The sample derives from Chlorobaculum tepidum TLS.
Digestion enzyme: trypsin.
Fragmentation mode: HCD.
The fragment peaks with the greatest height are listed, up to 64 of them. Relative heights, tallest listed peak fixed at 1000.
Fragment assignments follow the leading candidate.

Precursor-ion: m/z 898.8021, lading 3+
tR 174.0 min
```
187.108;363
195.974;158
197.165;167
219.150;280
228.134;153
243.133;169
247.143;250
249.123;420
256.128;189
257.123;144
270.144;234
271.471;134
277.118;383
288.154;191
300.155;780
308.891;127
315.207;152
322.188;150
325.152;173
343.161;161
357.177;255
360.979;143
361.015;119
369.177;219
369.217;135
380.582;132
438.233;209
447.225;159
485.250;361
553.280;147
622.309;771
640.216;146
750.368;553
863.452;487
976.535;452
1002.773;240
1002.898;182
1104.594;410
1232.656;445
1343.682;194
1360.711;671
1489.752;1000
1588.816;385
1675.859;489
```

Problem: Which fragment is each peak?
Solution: 322.188 = y2 | 485.250 = y3 | 622.309 = y4 | 750.368 = y5 | 863.452 = y6 | 976.535 = y7 | 1104.594 = y8 | 1232.656 = y9 | 1360.711 = y10 | 1489.752 = y11 | 1588.816 = y12 | 1675.859 = y13 | 300.155 = b3 | 447.225 = b4 | 1343.682 = y10-17 | 187.108 = internal-VS | 219.150 = internal-FV-28 | 243.133 = internal-IE | 247.143 = internal-FV | 249.123 = internal-EF-28 | 257.123 = internal-QQ | 270.144 = internal-SSL-18 | 277.118 = internal-EF | 288.154 = internal-SSL | 357.177 = internal-VEQ

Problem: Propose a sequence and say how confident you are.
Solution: {"GIEFVSVSSLSVEQQQLLQHYFR": "99%"}